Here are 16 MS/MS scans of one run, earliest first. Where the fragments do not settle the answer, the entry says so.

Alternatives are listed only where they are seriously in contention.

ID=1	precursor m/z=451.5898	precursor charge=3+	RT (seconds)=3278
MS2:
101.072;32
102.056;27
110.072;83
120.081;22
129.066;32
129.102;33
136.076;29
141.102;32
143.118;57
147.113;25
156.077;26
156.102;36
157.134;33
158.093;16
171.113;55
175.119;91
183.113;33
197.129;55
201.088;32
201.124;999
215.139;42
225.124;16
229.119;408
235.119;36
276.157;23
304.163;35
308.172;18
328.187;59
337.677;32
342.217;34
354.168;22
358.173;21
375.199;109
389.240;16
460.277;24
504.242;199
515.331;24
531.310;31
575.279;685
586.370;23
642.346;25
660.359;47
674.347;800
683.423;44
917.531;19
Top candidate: GAGLHPHPAQVLR (confidence 0.90)
Ions assigned:
101.07  a2
110.07  imm(H)
129.07  b2
158.09  a3
175.12  y1
342.22  y6++
375.20  b8-H2O++
515.33  y4
586.37  y5
683.42  y6
917.53  y8

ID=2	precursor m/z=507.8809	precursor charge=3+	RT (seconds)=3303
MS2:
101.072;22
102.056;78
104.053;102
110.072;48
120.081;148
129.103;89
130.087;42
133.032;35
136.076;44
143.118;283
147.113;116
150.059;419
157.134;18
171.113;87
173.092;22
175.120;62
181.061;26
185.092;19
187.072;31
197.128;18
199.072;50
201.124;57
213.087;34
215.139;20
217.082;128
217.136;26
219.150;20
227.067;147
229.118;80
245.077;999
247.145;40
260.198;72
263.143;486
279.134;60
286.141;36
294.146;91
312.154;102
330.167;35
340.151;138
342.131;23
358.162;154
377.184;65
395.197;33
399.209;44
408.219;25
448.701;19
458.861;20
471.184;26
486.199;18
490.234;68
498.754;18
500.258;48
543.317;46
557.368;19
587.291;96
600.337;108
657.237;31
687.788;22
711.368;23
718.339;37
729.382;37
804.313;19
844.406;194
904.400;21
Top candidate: FPDEEGEMSTSHR (confidence 0.90)
Ions assigned:
102.06  imm(E)
104.05  imm(M)
110.07  imm(H)
120.08  imm(F)
175.12  y1
217.14  a2
294.15  y5++
399.21  y3
458.86  y12+++
471.18  b4-H2O
500.26  y4
587.29  y5
687.79  y12++
718.34  y6
804.31  b7
904.40  y8

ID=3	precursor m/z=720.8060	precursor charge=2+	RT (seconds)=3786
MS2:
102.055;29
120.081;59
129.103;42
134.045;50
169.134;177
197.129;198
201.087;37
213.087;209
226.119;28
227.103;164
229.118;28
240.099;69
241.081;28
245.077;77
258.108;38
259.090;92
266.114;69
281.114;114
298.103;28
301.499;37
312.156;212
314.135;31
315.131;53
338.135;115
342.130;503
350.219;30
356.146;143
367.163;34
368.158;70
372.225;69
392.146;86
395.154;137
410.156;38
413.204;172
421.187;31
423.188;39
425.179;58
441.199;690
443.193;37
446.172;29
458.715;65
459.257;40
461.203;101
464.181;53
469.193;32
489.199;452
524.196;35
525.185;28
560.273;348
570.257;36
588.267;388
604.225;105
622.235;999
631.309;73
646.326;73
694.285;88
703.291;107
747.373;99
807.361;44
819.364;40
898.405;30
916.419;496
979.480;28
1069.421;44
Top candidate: EEIDM(ox)LSDAC(cam)NK (confidence 0.90)
Ions assigned:
102.06  a1
129.10  y1-H2O
241.08  b2-H2O
259.09  b2
421.19  y3
469.19  b4-H2O
694.29  y6
807.36  y7
1069.42  y9

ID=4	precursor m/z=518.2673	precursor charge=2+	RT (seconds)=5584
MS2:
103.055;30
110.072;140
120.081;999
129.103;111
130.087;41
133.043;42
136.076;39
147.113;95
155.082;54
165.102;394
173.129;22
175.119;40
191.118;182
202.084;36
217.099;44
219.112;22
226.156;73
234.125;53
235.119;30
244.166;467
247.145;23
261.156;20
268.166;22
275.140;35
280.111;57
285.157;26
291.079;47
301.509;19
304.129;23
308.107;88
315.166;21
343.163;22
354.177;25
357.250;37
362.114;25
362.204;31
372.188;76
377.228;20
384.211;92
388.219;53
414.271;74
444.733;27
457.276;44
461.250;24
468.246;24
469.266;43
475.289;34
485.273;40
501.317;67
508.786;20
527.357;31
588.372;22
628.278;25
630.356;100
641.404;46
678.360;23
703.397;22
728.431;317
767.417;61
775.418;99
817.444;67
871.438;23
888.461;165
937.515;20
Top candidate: FC(cam)SNLGLPK (confidence 0.99)
Ions assigned:
120.08  imm(F)
129.10  y1-H2O
130.09  y1-NH3
133.04  imm(C(cam))
147.11  y1
202.08  int. SN
226.16  y2-H2O
244.17  y2
268.17  int. GLP
280.11  a2
285.16  int. NLG
308.11  b2
315.17  int. SNL
357.25  y3
362.11  int. C(cam)SN
372.19  int. SNLG
414.27  y4
444.73  y8++
527.36  y5
641.40  y6
728.43  y7
871.44  y8-NH3
888.46  y8

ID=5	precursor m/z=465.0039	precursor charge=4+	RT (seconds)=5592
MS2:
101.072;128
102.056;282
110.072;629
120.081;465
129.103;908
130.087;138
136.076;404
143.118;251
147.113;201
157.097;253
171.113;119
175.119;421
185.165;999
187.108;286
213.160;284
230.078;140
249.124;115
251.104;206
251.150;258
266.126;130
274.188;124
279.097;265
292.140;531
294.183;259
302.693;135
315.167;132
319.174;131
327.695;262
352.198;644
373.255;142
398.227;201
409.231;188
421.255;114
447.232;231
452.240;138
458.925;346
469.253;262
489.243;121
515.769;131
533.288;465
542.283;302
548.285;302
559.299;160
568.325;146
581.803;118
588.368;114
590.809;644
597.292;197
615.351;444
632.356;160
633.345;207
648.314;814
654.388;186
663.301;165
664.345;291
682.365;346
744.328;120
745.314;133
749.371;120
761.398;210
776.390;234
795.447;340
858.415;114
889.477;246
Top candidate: LVQHDAVEGILNVHQGK (confidence 0.90)
Ions assigned:
101.07  imm(Q)
102.06  imm(E)
110.07  imm(H)
129.10  y1-H2O
130.09  y1-NH3
147.11  y1
185.17  a2
187.11  y2-NH3
213.16  b2
315.17  y3-NH3
398.23  y7++
469.25  y4
568.33  y5
664.35  b6
682.37  y6
795.45  y7

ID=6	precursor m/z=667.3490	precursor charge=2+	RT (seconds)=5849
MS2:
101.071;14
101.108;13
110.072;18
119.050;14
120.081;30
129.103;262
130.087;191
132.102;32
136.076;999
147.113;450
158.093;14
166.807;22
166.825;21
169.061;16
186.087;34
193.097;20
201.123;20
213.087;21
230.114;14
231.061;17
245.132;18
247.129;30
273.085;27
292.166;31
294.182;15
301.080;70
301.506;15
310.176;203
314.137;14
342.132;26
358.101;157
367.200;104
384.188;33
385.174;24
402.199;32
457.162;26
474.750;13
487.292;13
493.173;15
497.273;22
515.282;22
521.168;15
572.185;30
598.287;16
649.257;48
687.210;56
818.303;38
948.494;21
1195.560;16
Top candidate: NASLHEQIFFK (confidence 0.90)
Ions assigned:
101.07  imm(Q)
101.11  imm(K)
110.07  imm(H)
120.08  imm(F)
129.10  y1-H2O
130.09  y1-NH3
147.11  y1
158.09  a2
169.06  b2-NH3
186.09  b2
294.18  y2
474.75  y7++
948.49  y7

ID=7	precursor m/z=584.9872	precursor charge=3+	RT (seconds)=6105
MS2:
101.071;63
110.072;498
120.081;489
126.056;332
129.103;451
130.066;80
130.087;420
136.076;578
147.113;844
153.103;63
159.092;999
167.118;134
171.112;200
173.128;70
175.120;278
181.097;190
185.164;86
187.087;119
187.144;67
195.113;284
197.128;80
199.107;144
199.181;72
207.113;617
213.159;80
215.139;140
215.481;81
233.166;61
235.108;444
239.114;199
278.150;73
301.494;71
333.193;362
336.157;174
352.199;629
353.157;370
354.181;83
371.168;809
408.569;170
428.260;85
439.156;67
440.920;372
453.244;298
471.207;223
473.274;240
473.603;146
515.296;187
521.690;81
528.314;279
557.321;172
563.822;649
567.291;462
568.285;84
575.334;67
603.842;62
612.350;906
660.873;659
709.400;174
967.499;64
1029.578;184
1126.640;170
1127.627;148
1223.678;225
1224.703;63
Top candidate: AYTPPPPPLGPHPNLGK (confidence 0.99)
Ions assigned:
110.07  imm(H)
129.10  y1-H2O
130.09  y1-NH3
136.08  imm(Y)
147.11  y1
167.12  int. PP-CO
171.11  int. LG
181.10  int. TP-H2O
195.11  int. PP
199.11  int. TP
207.11  a2
235.11  b2
333.19  y6++
336.16  b3
515.30  y10++
528.31  y5
563.82  y11++
603.84  y12-NH3++
612.35  y12++
660.87  y13++
709.40  y14++
1029.58  y10
1126.64  y11
1223.68  y12

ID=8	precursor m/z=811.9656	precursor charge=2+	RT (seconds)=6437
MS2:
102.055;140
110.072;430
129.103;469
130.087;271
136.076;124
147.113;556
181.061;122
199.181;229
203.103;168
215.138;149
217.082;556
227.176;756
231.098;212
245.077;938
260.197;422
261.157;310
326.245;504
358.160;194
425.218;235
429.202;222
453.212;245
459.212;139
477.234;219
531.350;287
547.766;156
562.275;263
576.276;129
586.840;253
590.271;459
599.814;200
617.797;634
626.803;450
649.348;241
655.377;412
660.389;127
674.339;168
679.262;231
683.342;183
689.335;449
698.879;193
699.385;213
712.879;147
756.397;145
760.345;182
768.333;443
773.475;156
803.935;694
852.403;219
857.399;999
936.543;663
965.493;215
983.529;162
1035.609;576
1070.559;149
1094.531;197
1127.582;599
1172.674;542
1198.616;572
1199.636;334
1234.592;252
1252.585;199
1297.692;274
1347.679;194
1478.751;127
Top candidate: LLVVAGSGGHTTEILR (confidence 0.85); ILVVAGSGGHTTEILR (confidence 0.05)
Ions assigned, assuming the first:
102.06  imm(E)
110.07  imm(H)
199.18  a2
227.18  b2
326.25  b3
599.81  y12++
649.35  y13++
698.88  y14++
699.39  y14++ isotope
983.53  y9
1070.56  y10
1127.58  y11
1198.62  y12
1297.69  y13

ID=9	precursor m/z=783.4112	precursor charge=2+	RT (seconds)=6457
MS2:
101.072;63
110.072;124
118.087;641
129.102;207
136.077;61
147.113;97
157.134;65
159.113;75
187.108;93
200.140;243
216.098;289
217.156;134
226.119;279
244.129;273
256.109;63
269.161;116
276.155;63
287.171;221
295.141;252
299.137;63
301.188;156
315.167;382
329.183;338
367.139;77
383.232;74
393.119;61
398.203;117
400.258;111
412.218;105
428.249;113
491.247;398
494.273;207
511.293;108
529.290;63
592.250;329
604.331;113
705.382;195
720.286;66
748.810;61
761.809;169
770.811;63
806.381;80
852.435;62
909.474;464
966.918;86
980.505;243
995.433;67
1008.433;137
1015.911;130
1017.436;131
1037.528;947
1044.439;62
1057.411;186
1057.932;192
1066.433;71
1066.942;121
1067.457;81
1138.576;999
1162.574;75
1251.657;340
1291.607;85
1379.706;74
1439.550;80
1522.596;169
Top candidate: VSGALTGAGFTISQEK (confidence 0.99)
Ions assigned:
101.07  imm(Q)
129.10  y1-H2O
147.11  y1
159.11  a2
187.11  b2
216.10  int. SQ
226.12  b3-H2O
244.13  b3
276.16  y2
287.17  a4
315.17  b4
329.18  int. ISQ
400.26  a5
428.25  b5
491.25  y4
511.29  b6-H2O
604.33  y5
705.38  y6
909.47  y8
980.51  y9
1037.53  y10
1138.58  y11
1251.66  y12
1379.71  y14

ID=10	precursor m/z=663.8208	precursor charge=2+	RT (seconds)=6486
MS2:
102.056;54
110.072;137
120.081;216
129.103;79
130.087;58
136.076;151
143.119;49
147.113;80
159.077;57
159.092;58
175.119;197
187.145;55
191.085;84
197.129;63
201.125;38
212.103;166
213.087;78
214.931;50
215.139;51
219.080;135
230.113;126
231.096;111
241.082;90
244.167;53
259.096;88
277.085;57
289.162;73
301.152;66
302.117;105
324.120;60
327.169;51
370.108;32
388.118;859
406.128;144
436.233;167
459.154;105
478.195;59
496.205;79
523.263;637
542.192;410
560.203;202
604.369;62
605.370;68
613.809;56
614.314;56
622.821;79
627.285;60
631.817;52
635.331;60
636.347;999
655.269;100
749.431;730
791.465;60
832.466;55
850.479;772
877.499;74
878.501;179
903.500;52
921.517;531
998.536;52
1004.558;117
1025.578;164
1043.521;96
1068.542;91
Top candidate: EEM(ox)ATILSFNR (confidence 0.65); EEM(ox)ATLLSFNR (confidence 0.30)
Ions assigned, assuming the first:
102.06  a1
120.08  imm(F)
175.12  y1
187.15  int. TI-CO
191.09  int. M(ox)A-CO
197.13  int. TI-H2O
201.13  int. LS
215.14  int. TI
219.08  int. M(ox)A
231.10  a2
241.08  b2-H2O
259.10  b2
277.09  int. EM(ox)
289.16  y2
388.12  b3-H2O
406.13  b3
436.23  y3
459.15  b4-H2O
523.26  y4
560.20  b5-H2O
636.35  y5
749.43  y6
832.47  y7-H2O
850.48  y7
903.50  y8-H2O
921.52  y8
1004.56  y9-CH4SO
1068.54  y9
Probable co-eluting peptide: ASAAFSSVGSVITK (2+, m/z 662.86): y1 147.11, b2 159.08, b3 230.11, b4 301.15, y6 604.37, y9 877.50

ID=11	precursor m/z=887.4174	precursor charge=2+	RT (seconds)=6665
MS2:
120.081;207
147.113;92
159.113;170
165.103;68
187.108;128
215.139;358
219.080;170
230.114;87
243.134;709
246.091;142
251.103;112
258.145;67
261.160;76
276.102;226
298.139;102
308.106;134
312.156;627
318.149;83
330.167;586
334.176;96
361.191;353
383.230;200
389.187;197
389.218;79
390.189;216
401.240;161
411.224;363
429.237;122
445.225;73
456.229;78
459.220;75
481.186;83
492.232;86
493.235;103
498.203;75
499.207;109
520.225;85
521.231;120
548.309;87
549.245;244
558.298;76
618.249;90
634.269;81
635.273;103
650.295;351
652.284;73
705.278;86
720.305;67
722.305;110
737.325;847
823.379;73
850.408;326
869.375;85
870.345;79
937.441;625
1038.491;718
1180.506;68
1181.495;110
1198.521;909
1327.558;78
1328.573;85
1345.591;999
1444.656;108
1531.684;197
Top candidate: LESVFC(cam)TSLSTC(cam)NQK (confidence 0.90)
Ions assigned:
120.08  imm(F)
147.11  y1
159.11  int. SV-CO
187.11  int. SV
215.14  a2
243.13  b2
258.15  y2-NH3
308.11  int. FC(cam)
312.16  b3-H2O
330.17  b3
334.18  int. SVF
389.22  y3
401.24  a4
411.22  b4-H2O
429.24  b4
549.25  y4
558.30  b5-H2O
650.30  y5
720.31  y6-NH3
737.33  y6
850.41  y7
937.44  y8
1038.49  y9
1180.51  y10-H2O
1181.50  y10-NH3
1198.52  y10
1328.57  y11-NH3
1345.59  y11
1444.66  y12
1531.68  y13

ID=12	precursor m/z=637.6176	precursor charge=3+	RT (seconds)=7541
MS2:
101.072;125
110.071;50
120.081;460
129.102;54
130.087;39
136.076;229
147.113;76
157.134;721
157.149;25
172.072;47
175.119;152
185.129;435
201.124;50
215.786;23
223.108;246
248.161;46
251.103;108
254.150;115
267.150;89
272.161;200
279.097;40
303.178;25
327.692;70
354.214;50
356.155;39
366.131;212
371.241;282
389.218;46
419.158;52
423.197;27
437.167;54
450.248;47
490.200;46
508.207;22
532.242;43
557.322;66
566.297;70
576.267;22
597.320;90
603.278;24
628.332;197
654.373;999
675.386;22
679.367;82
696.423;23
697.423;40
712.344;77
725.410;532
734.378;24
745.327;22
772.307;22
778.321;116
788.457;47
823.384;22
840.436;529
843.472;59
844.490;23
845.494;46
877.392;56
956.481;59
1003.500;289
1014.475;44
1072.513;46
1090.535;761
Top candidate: FFQPTEM(ox)SSQDFFQR (confidence 0.90)
Ions assigned:
101.07  imm(Q)
120.08  imm(F)
175.12  y1
267.15  a2
303.18  y2
423.20  b3
450.25  y3
597.32  y4
712.34  y5
823.38  y6-NH3
1014.48  y8

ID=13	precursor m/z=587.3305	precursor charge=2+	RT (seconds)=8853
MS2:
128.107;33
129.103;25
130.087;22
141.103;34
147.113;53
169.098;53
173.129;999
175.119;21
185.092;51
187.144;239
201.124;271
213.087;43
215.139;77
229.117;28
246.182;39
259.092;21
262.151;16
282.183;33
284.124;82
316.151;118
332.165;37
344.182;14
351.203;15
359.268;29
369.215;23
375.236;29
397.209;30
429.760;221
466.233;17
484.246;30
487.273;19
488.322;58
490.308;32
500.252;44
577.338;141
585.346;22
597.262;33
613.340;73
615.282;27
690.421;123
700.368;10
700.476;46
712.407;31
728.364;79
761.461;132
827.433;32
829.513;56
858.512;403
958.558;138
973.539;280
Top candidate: SIDPALSMLVK (confidence 0.99)
Ions assigned:
129.10  y1-H2O
130.09  y1-NH3
141.10  int. PA-CO
147.11  y1
169.10  int. PA
173.13  a2
185.09  int. DP-CO
201.12  b2
213.09  int. DP
229.12  int. ID
246.18  y2
282.18  int. PAL
284.12  int. DPA
316.15  b3
332.17  int. LSM
359.27  y3
369.22  int. PALS
397.21  int. IDPA
429.76  y8++
466.23  b5-H2O
487.27  y9++
490.31  y4
500.25  int. PALSM
577.34  y5
613.34  int. PALSML
690.42  y6
761.46  y7
858.51  y8
973.54  y9

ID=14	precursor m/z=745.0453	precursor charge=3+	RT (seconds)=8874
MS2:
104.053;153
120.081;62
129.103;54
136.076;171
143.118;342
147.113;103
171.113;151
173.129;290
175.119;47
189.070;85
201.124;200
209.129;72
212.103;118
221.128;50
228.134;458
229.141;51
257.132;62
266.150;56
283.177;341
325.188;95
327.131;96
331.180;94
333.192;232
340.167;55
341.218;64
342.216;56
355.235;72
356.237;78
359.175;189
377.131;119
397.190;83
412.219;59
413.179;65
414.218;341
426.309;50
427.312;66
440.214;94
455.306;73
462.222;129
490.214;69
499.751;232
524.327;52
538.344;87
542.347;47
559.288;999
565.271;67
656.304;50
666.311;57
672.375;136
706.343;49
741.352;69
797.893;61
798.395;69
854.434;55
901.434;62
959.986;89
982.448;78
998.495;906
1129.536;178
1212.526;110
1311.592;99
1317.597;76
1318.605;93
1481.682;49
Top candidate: SLNPNLLAVVTESTDTHHER (confidence 0.90)
Ions assigned:
173.13  a2
175.12  y1
201.12  b2
340.17  y5++
412.22  b4
656.30  y11++
741.35  y13++
797.89  y14++
798.40  y14++ isotope
854.43  y15++
959.99  y17++
1212.53  y10
1311.59  y11
1481.68  y13

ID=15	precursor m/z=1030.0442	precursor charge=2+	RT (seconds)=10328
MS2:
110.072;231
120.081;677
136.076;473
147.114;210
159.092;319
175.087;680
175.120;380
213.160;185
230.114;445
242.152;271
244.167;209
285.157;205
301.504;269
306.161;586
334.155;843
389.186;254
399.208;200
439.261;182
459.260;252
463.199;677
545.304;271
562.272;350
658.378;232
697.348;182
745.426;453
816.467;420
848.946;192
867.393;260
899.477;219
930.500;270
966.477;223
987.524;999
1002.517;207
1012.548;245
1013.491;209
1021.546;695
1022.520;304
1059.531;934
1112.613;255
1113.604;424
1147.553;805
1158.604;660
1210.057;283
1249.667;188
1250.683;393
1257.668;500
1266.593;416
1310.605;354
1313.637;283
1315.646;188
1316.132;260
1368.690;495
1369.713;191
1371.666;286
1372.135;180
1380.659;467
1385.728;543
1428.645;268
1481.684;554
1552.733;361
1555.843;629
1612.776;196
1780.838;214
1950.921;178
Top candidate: (pyro)-QLTLEELHTIEISAVHSR (confidence 0.90)
Ions assigned:
110.07  imm(H)
175.12  y1
399.21  y3
439.26  b4
697.35  b6
899.48  b16++
1021.55  parent-NH3++
1112.61  y10
1249.67  y11
1385.73  b12-H2O

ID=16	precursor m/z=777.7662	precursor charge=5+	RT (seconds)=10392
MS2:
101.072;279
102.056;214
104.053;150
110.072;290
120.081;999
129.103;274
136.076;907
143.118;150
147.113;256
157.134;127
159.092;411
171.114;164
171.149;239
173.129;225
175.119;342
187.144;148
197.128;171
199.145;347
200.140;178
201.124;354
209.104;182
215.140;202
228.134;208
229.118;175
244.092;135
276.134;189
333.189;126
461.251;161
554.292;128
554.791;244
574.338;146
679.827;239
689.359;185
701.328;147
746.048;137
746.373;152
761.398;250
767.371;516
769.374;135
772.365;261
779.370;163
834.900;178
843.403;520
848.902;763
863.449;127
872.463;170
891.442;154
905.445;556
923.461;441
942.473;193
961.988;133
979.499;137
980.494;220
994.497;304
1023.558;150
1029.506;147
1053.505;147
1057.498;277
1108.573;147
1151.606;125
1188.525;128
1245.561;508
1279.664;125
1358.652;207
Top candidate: AHEGSVTGLSLHATGDYLLSSSDDQYWAFSDIQTGR (confidence 0.90)
Ions assigned:
101.07  imm(Q)
102.06  imm(E)
110.07  imm(H)
120.08  imm(F)
136.08  imm(Y)
159.09  imm(W)
175.12  y1
209.10  b2
333.19  y3
461.25  y4
574.34  y5
689.36  y6
767.37  b16++
848.90  b17++
905.45  b18++
923.46  y8
961.99  b19++
994.50  y9

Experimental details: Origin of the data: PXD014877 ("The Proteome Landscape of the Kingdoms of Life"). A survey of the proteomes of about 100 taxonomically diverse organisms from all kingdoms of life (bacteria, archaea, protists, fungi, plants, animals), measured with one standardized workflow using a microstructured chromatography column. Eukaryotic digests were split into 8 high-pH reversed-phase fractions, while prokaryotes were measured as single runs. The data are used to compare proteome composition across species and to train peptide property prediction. Recorded for this sample: organism: Gallus gallus; fraction: high-pH fraction 7. Digestion enzyme: trypsin. These are HCD spectra acquired on Q Exactive.